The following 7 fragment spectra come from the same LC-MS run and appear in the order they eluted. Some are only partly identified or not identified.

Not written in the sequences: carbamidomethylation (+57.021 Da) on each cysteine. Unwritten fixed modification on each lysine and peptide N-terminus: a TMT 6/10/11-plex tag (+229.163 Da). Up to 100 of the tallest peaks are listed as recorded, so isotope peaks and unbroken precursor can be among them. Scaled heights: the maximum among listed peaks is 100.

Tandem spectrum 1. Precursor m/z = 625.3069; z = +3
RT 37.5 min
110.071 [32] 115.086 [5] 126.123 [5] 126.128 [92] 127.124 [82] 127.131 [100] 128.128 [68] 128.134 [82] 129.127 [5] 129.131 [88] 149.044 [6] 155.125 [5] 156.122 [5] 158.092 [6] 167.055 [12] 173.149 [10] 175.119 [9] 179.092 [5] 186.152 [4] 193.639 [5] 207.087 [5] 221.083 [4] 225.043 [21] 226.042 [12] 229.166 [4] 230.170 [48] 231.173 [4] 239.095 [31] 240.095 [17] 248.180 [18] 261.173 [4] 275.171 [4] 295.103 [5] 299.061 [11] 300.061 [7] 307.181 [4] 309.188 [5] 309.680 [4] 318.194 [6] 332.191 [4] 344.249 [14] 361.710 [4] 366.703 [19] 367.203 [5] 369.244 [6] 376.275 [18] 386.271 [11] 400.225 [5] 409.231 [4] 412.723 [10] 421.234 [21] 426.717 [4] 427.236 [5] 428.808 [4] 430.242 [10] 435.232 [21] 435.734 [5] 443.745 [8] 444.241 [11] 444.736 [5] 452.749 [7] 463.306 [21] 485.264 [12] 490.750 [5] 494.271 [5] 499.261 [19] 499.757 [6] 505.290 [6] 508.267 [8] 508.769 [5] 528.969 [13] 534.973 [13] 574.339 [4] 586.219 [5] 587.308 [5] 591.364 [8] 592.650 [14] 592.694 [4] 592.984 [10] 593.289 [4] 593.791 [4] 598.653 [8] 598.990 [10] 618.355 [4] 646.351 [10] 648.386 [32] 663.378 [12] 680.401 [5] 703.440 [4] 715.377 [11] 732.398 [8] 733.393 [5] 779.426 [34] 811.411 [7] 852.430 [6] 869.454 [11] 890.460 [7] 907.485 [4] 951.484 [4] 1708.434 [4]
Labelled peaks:
110.07,imm H
126.12,reporter
126.13,reporter
127.12,reporter
127.13,reporter
128.13,reporter
128.13,reporter
129.13,reporter
129.13,reporter
193.64,b_1²⁺
230.17,whole tag
231.17,whole tag 13C
275.17,b_2²⁺
332.19,b_3²⁺
366.70,b_4-H3PO4²⁺
367.20,b_4-H3PO4²⁺ 13C
376.28,y_1
386.27,b_1
435.23,b_5-H3PO4²⁺
435.73,b_5-H3PO4²⁺ 13C
463.31,y_2
499.26,b_6-H3PO4²⁺
574.34,y_3-NH3
591.36,y_3
592.65,precursor-H3PO4³⁺
592.98,precursor-H3PO4³⁺ 13C
593.29,b_8-H3PO4²⁺
593.79,b_8-H3PO4²⁺ 13C
646.35,b_3-NH3
648.39,y_4
663.38,b_3
732.40,b_4-H3PO4
779.43,y_5
869.45,b_5-H3PO4
890.46,y_6-NH3
907.49,y_6
Likeliest peptide: RYNS(ph)HQMGQSK
Estimated probability: 99%
Next best: nothing close
Calculated mass: 1872.9072 Da
Species: Homo sapiens
Observed mass: 1872.899 Da
Residues whose order the peaks leave open: S4-H5

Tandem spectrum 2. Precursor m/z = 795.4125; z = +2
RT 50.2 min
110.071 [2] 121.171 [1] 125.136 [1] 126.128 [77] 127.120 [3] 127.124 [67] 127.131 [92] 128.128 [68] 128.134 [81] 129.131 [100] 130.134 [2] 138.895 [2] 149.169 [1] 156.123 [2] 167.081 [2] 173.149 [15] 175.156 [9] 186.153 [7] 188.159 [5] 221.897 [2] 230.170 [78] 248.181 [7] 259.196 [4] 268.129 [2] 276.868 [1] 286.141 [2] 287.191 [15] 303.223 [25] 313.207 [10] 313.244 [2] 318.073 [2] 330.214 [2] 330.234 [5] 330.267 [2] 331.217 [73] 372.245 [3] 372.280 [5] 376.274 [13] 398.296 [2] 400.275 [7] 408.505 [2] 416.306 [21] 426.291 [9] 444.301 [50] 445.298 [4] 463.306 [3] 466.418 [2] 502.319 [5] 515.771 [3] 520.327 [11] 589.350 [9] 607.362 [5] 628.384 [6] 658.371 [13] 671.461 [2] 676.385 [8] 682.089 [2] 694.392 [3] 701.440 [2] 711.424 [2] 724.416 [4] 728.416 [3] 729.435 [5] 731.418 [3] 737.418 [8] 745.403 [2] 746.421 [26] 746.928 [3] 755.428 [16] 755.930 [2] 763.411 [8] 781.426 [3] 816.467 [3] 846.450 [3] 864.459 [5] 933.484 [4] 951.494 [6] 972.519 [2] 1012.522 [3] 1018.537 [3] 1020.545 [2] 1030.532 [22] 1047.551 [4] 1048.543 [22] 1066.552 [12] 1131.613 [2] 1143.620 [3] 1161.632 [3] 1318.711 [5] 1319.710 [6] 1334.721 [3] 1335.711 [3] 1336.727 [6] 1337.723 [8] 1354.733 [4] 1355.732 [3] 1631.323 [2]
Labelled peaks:
126.13,reporter
127.12,reporter
127.12,reporter
127.13,reporter
128.13,reporter
128.13,reporter
129.13,reporter
130.13,reporter
230.17,whole tag
268.13,PST-H2O internal
286.14,PST internal
303.22,a_1
331.22,b_1
376.27,y_1
416.31,a_2
426.29,b_2-H2O
444.30,b_2
445.30,y_2-H2O
463.31,y_2
502.32,y_3-H2O
520.33,y_3
589.35,y_4-H2O
607.36,y_4
628.38,b_4
676.39,y_5-H3PO4
701.44,a_5
711.42,b_5-H2O
729.44,b_5
746.42,precursor-H3PO4²⁺
746.93,precursor-H3PO4²⁺ 13C
763.41,y_6-H3PO4
816.47,b_6
864.46,y_7-H3PO4
951.49,y_8-H3PO4
972.52,b_8-H3PO4
1048.54,y_9-H3PO4
1161.63,y_10-H3PO4
Likeliest peptide: TLPSTSS(ph)SGSK
Estimated probability: 50%
Next best: TLPSTS(ph)SSGSK (20%); TLPSTSSS(ph)GSK (20%)
The fragments leave the site open.
Species: Homo sapiens
Observed mass: 1588.810 Da

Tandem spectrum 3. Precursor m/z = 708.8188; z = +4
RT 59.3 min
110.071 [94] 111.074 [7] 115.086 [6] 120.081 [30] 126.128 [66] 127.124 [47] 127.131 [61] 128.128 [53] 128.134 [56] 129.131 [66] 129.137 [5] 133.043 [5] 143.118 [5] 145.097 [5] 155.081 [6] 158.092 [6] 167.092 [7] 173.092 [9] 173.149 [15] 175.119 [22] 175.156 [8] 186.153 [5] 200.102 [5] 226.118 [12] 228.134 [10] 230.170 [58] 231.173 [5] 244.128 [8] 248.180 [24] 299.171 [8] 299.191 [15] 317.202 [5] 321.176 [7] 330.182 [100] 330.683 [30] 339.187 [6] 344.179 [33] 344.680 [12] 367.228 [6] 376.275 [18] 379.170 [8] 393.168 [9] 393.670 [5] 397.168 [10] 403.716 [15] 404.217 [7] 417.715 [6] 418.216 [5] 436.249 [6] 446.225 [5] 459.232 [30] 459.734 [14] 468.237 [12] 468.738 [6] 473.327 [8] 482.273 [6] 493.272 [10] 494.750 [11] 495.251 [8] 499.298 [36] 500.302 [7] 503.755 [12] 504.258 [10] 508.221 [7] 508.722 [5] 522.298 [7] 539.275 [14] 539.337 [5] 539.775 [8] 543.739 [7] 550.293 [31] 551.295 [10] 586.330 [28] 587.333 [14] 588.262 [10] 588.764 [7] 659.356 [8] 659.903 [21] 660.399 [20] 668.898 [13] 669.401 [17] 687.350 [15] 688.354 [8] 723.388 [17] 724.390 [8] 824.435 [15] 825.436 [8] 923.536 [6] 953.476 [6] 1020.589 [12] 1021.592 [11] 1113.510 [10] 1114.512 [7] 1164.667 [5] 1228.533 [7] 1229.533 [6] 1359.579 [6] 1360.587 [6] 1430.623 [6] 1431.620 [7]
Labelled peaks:
110.07,imm H
111.07,imm H 13C
120.08,imm F
126.13,reporter
127.12,reporter
127.13,reporter
128.13,reporter
128.13,reporter
129.13,reporter
129.14,reporter
133.04,imm C(cam)
145.10,TA-CO internal
155.08,TA-H2O internal
158.09,y_1-NH3
173.09,TA internal
175.12,y_1
200.10,QA internal
226.12,PQ internal
228.13,VQ internal
230.17,whole tag
231.17,whole tag 13C
244.13,TAA internal
299.17,AVQ internal
344.18,b_5-H3PO4²⁺
344.68,b_5-H3PO4²⁺ 13C
367.23,b_1
393.17,b_5²⁺
393.67,b_5²⁺ 13C
403.72,y_7-H2O²⁺
404.22,y_7-H2O²⁺ 13C
417.72,b_6-H3PO4²⁺
418.22,b_6-H3PO4²⁺ 13C
436.25,b_2-H3PO4
468.24,b_7-H3PO4²⁺
468.74,b_7-H3PO4²⁺ 13C
482.27,y_4-NH3
493.27,b_3-H3PO4
499.30,y_4
500.30,y_4 13C
503.76,b_8-H3PO4²⁺
504.26,b_8-H3PO4²⁺ 13C
508.22,b_7-H2O²⁺
508.72,b_7-H2O²⁺ 13C
539.28,b_9-H3PO4²⁺
539.78,b_9-H3PO4²⁺ 13C
543.74,b_8-H2O²⁺
550.29,b_4-H3PO4
551.30,b_4-H3PO4 13C
586.33,y_5
587.33,y_5 13C
588.26,b_9²⁺
588.76,b_9²⁺ 13C
687.35,b_5-H3PO4
688.35,b_5-H3PO4 13C
723.39,y_6
724.39,y_6 13C
824.44,y_7
825.44,y_7 13C
953.48,y_8
1113.51,y_9
1114.51,y_9 13C
1228.53,y_10
1229.53,y_10 13C
1359.58,y_11
1360.59,y_11 13C
1430.62,y_12
1431.62,y_12 13C
Likeliest peptide: HS(ph)GGHFTAAVQAMDCETHSPQVR
Estimated probability: 99%
Next best: nothing close
Calculated mass: 2831.2472 Da
Species: Homo sapiens
Observed mass: 2831.246 Da
Residues whose order the peaks leave open: S2-H5, F6-A9, V10-Q11, P20-V22

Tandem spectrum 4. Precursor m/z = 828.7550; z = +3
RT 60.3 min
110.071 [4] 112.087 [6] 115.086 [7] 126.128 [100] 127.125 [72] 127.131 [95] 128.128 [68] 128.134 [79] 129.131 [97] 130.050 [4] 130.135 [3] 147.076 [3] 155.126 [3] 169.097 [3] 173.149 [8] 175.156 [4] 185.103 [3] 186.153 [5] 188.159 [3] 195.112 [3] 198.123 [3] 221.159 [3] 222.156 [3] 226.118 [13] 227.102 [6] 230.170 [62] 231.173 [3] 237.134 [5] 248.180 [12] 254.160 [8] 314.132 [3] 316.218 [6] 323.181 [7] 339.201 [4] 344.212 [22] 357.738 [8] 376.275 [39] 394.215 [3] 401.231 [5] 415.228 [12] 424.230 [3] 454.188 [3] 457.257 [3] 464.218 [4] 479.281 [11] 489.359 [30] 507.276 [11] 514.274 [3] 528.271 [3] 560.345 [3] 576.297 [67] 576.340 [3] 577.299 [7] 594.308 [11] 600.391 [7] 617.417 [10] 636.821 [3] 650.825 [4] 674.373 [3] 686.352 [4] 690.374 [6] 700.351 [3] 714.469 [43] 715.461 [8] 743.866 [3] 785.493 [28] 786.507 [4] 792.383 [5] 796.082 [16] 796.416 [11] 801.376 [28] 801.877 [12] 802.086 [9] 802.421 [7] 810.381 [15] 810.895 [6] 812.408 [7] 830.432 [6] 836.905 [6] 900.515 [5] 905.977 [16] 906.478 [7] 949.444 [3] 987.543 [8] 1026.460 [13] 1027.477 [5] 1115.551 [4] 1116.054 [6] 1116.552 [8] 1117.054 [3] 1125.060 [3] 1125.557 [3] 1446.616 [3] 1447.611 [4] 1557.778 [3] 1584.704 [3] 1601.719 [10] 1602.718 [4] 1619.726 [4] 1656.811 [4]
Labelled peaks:
112.09,imm R-NH3
126.13,reporter
127.13,reporter
127.13,reporter
128.13,reporter
128.13,reporter
129.13,reporter
130.14,reporter
169.10,AP internal
198.12,PQ-CO internal
226.12,PQ internal
227.10,PE internal
230.17,whole tag
231.17,whole tag 13C
254.16,PR internal
314.13,PES internal
316.22,a_1
339.20,PQL internal
344.21,b_1
357.74,y_4²⁺
376.28,y_1
415.23,b_5-H3PO4²⁺
464.22,b_5²⁺
479.28,a_2
489.36,y_2
507.28,b_2
528.27,b_7-H3PO4²⁺
576.30,b_3-H3PO4
577.30,b_3-H3PO4 13C
600.39,y_3-NH3
617.42,y_3
650.83,b_10-H3PO4²⁺
714.47,y_4
836.91,b_14-H3PO4²⁺
Likeliest peptide: NYS(ph)PRPESGTVSDAPQLK
Estimated probability: 80%
Next best: NYSPRPESGT(ph)VSDAPQLK (10%); NYSPRPES(ph)GTVSDAPQLK (5%)
The fragments leave the site open.
Species: Homo sapiens
Observed mass: 2483.243 Da

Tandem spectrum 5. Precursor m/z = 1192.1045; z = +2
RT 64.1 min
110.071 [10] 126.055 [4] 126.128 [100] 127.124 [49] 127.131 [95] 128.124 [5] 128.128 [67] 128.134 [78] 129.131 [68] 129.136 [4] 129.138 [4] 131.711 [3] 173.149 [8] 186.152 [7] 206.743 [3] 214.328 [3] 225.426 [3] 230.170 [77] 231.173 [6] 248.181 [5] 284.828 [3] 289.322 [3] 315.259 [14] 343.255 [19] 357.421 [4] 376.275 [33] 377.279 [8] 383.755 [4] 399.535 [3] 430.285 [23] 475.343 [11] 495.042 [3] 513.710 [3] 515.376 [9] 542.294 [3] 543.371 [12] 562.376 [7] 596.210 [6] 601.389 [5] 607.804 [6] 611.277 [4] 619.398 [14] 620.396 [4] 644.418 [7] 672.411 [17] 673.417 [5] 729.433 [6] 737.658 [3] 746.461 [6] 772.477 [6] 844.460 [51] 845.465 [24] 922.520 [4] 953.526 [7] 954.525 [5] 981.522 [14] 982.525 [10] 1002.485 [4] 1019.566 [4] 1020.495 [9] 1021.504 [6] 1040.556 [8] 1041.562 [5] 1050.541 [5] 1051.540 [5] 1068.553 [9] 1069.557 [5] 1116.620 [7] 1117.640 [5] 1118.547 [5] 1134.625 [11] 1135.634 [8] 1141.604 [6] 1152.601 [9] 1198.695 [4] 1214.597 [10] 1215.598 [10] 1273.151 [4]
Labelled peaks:
110.07,imm H
126.13,reporter
127.12,reporter
127.13,reporter
128.12,reporter
128.13,reporter
128.13,reporter
129.13,reporter
129.14,reporter
129.14,reporter
230.17,whole tag
231.17,whole tag 13C
315.26,a_1
343.26,b_1
376.28,y_1
377.28,y_1 13C
430.29,b_2
475.34,y_2
515.38,a_3
543.37,b_3
562.38,y_3
596.21,PPS(ph)AY internal
601.39,y_4-H2O
607.80,y_9²⁺
619.40,y_4
620.40,y_4 13C
644.42,a_4
672.41,b_4
673.42,b_4 13C
729.43,b_5
844.46,b_6
845.47,b_6 13C
922.52,y_7-H3PO4
953.53,a_7
954.53,a_7 13C
981.52,b_7
982.53,b_7 13C
1002.49,y_7-H2O
1019.57,y_8-H3PO4
1020.50,y_7
1021.50,y_7 13C
1040.56,a_8
1041.56,a_8 13C
1050.54,b_8-H2O
1051.54,b_8-H2O 13C
1068.55,b_8
1069.56,b_8 13C
1116.62,y_9-H3PO4
1214.60,y_9
1215.60,y_9 13C
Likeliest peptide: LSLEGDHSTPPS(ph)AYGSVK
Estimated probability: 98%
Next best: nothing close
Calculated mass: 2382.1874 Da
Observed mass: 2382.194 Da
Residues whose order the peaks leave open: S12-Y14

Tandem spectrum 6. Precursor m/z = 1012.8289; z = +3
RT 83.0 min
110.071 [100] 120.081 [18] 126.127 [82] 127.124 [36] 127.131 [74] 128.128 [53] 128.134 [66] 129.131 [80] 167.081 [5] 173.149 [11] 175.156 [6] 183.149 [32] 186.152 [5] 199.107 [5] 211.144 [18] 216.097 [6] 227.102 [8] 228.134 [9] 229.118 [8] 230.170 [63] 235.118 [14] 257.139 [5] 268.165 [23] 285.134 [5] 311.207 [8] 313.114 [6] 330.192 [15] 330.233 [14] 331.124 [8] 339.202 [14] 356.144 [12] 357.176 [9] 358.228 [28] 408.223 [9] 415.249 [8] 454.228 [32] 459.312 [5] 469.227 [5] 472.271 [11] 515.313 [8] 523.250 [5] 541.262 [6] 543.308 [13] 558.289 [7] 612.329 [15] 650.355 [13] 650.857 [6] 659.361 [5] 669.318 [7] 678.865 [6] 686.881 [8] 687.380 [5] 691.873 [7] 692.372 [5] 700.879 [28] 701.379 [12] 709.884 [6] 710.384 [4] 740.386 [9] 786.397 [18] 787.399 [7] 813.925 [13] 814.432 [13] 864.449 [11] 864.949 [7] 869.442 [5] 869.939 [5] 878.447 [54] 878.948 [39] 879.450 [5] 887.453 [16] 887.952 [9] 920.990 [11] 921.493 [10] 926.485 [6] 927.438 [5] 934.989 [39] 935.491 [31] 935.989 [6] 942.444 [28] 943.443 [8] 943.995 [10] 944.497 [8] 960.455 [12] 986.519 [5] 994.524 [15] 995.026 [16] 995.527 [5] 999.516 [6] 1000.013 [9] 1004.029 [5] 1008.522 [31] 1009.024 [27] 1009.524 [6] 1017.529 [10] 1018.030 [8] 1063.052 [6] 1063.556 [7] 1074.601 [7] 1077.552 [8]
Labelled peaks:
110.07,imm H
120.08,imm F
126.13,reporter
127.12,reporter
127.13,reporter
128.13,reporter
128.13,reporter
129.13,reporter
183.15,PL-CO internal
199.11,PE-CO internal
211.14,PL internal
216.10,SQ internal
227.10,PE internal
228.13,y_2-H2O
229.12,y_2-NH3
230.17,whole tag
235.12,HP internal
257.14,FH-CO internal
268.17,PLG internal
285.13,FH internal
313.11,QSD-H2O internal
330.23,a_1
331.12,QSD internal
339.20,PLGA internal
356.14,PEE internal
357.18,LGAD internal
358.23,b_1
415.25,b_2
454.23,PLGAD internal
469.23,PEEL internal
472.27,b_3
515.31,a_4
541.26,PLGADS internal
543.31,b_4
612.33,b_5-H2O
650.36,b_9-H2O²⁺
650.86,b_9-H2O²⁺ 13C
659.36,b_9²⁺
700.88,b_10-H3PO4²⁺
701.38,b_10-H3PO4²⁺ 13C
740.39,b_6-H2O
786.40,y_8
787.40,y_8 13C
813.93,b_12-H3PO4²⁺
814.43,b_12-H3PO4²⁺ 13C
878.45,b_13-H3PO4²⁺
878.95,b_13-H3PO4²⁺ 13C
879.45,b_13-H3PO4²⁺ 13C2
927.44,b_13²⁺
934.99,b_14-H3PO4²⁺
935.49,b_14-H3PO4²⁺ 13C
935.99,b_14-H3PO4²⁺ 13C2
942.44,b_8-H2O
943.44,b_8-H2O 13C
960.46,b_8
1008.52,b_15-H3PO4²⁺
1009.02,b_15-H3PO4²⁺ 13C
1009.52,b_15-H3PO4²⁺ 13C2
Likeliest peptide: QGGASQSDKT(ph)PEELFHPLGADSQV
Estimated probability: 90%
Next best: QGGASQS(ph)DKTPEELFHPLGADSQV (5%)
The fragments leave the site open.
Calculated mass: 3035.4643 Da
Species: Homo sapiens
Observed mass: 3035.465 Da
Residues whose order the peaks leave open: S5-D8, T10-E13, L14-H16, P17-V24

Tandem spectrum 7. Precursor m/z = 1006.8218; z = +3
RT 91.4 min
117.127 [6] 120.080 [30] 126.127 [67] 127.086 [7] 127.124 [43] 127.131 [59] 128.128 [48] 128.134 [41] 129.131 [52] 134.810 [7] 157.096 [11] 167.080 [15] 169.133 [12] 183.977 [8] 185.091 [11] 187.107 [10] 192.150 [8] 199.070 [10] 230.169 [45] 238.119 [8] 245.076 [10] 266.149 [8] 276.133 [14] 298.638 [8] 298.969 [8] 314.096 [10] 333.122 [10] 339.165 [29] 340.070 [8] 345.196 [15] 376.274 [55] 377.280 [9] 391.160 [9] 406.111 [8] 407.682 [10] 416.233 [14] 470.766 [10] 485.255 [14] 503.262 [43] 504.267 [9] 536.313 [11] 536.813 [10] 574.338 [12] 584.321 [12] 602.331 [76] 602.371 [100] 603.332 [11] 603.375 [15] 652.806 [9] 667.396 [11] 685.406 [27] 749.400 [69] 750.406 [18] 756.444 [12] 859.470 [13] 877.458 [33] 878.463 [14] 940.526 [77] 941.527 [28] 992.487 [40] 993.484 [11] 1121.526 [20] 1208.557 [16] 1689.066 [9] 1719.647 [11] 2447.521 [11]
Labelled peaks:
120.08,imm F
126.13,reporter
127.12,reporter
127.13,reporter
128.13,reporter
128.13,reporter
129.13,reporter
157.10,PS-CO internal
167.08,PS-H2O internal
185.09,PS internal
187.11,SV internal
230.17,whole tag
245.08,DE internal
276.13,FQ internal
333.12,SNM internal
345.20,b_1
376.27,y_1
377.28,y_1 13C
391.16,FQD internal
416.23,b_2
470.77,y_7-H3PO4²⁺
485.26,b_3-H2O
503.26,b_3
504.27,b_3 13C
574.34,a_4
584.32,b_4-H2O
602.33,b_4
602.37,y_3
603.33,b_4 13C
603.38,y_3 13C
685.41,y_4-H3PO4
749.40,b_5
750.41,b_5 13C
756.44,y_5-H3PO4
877.46,b_6
878.46,b_6 13C
940.53,y_7-H3PO4
941.53,y_7-H3PO4 13C
992.49,b_7
993.48,b_7 13C
1121.53,b_8
1208.56,b_9
Likeliest peptide: DASVFQDESNMSVLDIPSAT(ph)PEK
Estimated probability: 98%
Next best: nothing close
Calculated mass: 3017.4346 Da
Species: Homo sapiens
Observed mass: 3017.444 Da
Residues whose order the peaks leave open: N10-T20, P21-E22

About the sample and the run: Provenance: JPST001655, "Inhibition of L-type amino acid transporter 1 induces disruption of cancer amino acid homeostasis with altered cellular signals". The sample is from Homo sapiens. Sample conditions: material: biliary tract cancer cells; strain: KKU-100; time: 15 min; extract: Fe(III)-IMAC phosphopeptide enrichment. Peptides were generated by digestion with trypsin. Instrument = Q Exactive.